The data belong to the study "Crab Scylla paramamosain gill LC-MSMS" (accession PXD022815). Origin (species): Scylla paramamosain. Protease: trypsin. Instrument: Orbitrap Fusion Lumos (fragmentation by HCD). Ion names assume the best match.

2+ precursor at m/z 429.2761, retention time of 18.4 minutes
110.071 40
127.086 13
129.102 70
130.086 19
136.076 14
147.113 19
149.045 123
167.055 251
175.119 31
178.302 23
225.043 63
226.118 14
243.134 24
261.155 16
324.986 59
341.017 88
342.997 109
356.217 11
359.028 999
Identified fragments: -
Candidate peptides: unidentified
Observed mass: 856.538 Da